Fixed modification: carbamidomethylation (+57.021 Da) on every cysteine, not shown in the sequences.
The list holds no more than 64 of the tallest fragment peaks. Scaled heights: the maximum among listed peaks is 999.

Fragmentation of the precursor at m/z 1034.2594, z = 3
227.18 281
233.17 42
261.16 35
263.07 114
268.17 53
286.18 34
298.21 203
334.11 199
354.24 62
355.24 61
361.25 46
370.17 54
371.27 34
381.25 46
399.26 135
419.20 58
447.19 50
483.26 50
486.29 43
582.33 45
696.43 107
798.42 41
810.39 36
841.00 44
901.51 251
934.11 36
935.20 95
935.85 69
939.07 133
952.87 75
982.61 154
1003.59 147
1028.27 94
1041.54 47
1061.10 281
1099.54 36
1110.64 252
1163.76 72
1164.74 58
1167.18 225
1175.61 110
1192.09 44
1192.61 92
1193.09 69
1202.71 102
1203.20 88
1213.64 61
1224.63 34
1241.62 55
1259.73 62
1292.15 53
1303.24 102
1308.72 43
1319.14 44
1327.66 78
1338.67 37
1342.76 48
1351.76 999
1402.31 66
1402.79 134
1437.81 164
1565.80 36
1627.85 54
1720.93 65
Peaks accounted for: [(361.25, "y3 +TIK"), (982.61, "y9"), (841.00, "y16 2+"), (939.07, "y18 2+ +PV"), (1003.59, "y19 2+ +E"), (1061.10, "y20 2+ +D"), (1110.64, "y21 2+ +V"), (1167.18, "y22 2+ +L"), (1202.71, "y23 2+ +A"), (1259.73, "y24 2+ +N"), (1303.24, "y25 2+ +S"), (1351.76, "y26 2+ +P"), (935.20, "y27 3+ +T"), (1437.81, "y28 2+ +A"), (227.18, "b2 +LI"), (298.21, "b3 +A"), (399.26, "b4 +T"), (1224.63, "b12"), (1342.76, "y26-H2O 2+"), (381.25, "b4-H2O"), (371.27, "a4"), (1028.27, "prec-H2O 3+"), (268.17, "int. GLP"), (286.18, "int. IAT"), (370.17, "int. PSNA"), (483.26, "int. PSNAL"), (582.33, "int. PSNALV")]
Rank 1: LIATPSNALVDEPVSIRATGLPPSQIVTIK
Est. probability: 90%
Modified residues: none
Theoretical neutral mass: 3099.7544 Da
Backbone bonds with an ion: 14 of 29
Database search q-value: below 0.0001
Precursor neutral mass: 3099.756 Da
Stretches of unproven order: P13-V14, S15-L21, P22-V27, T28-K30

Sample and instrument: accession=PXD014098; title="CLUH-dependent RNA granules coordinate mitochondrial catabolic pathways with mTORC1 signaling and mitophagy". The sample was sourced from Mus musculus. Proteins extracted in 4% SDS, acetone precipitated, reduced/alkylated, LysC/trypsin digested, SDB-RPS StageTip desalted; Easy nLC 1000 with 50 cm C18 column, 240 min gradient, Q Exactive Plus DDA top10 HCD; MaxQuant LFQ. Sample details: material: primary hepatocytes; genotype: liver-specific Cluh knockout. Digestion protease: trypsin. Spectra were acquired by HCD fragmentation.